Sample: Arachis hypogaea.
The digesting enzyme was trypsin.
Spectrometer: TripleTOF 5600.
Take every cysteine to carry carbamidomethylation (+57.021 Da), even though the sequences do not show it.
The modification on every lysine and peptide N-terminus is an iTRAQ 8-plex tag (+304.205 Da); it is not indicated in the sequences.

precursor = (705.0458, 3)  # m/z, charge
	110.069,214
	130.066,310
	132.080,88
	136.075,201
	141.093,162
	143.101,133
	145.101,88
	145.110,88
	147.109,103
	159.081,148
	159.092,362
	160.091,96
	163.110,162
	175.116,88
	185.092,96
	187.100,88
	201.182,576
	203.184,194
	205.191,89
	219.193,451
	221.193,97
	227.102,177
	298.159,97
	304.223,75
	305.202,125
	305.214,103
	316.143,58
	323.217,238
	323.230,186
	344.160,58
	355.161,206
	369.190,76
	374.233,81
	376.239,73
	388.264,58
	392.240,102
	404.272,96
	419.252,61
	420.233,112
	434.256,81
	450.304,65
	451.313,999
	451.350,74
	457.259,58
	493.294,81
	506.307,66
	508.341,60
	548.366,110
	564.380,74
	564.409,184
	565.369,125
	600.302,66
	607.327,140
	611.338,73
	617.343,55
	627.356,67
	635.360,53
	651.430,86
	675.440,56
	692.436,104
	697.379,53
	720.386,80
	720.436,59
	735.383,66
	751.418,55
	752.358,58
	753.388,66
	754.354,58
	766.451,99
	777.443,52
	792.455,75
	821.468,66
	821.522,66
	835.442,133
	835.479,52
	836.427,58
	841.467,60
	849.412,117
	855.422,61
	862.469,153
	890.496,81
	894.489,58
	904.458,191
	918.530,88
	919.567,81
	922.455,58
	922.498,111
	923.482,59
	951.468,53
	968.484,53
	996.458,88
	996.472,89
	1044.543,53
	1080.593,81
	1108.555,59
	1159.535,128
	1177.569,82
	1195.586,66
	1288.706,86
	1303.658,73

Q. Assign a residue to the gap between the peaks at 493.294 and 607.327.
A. The spacing of 114.033 matches asparagine (N), whose residue mass is 114.043.

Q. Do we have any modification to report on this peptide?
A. Nope.

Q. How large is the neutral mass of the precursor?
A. The neutral mass is 2112.116 Da, from (m/z − 1.00728) × 3.

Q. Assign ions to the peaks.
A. 451.313 y1 +K, 564.409 y2 +L, 697.379 y9(2+), 392.240 b1 +S, 493.294 b2 +T, 607.327 b3 +N, 835.442 b5 +LD, 1108.555 b7 +SW, 1195.586 b8 +S, 675.440 y3-NH3, 904.458 b6-H2O, 1177.569 b8-H2O, 355.161 internal PEQ, 159.092 immonium W, 305.214 tag ion

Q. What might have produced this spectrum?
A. STNLDSWSPEQLK
Est. probability: 0.99

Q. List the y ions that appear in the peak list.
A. y1, y2 and y9.

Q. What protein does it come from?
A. Arf-GAP domain-containing protein (Ahy_A01g004093, A0A445EVC7), residues 16 to 28.

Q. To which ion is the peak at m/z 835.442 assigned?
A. mz=835.442; ion=b5; description=the first 5 residues (STNLD), charge 1+